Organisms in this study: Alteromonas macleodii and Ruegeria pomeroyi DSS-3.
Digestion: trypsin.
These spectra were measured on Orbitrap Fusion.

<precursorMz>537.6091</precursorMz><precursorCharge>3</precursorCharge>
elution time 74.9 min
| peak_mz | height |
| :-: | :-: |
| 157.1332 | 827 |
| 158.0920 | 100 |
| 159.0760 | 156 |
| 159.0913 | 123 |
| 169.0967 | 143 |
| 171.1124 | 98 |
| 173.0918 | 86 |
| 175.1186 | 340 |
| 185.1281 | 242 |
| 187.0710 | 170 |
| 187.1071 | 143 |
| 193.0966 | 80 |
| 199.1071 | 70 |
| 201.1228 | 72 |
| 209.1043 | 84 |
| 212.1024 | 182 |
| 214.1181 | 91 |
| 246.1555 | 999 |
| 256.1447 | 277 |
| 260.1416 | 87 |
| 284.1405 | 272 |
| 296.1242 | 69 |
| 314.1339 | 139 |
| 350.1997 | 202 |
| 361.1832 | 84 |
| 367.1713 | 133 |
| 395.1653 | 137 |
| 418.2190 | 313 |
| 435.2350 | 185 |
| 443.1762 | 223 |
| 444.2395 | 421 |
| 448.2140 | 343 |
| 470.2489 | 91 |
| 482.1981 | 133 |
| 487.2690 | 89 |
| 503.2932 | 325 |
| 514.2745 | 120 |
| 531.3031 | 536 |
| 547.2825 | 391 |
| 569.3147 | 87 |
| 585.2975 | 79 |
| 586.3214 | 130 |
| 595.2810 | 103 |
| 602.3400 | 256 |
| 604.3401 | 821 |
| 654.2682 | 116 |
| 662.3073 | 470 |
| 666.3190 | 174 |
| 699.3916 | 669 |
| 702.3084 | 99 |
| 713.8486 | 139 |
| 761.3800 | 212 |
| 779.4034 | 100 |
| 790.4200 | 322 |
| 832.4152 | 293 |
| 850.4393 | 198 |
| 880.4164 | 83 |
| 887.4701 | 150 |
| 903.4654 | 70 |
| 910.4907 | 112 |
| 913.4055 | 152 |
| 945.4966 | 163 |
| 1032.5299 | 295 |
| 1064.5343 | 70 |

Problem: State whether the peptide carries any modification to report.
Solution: No, there is none to report.

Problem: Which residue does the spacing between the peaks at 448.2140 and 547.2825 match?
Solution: gap=99.0685; residue=valine (V); residue mass=99.0684

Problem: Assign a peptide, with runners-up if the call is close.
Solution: ALGEAHSLAVDVSDAR
Assignment confidence: 0.99

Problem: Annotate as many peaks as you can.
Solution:
157.1332 a2+
158.0920 y1-NH3+
175.1186 y1+
185.1281 b2+
246.1555 y2+
361.1832 y3+
395.1653 internal GEAH
448.2140 y4+
547.2825 y5+
585.2975 y11++
662.3073 y6+
666.3190 b7+
713.8486 y14++
761.3800 y7+
779.4034 b8+
832.4152 y8+
850.4393 b9+
945.4966 y9+
1032.5299 y10+
1064.5343 b11+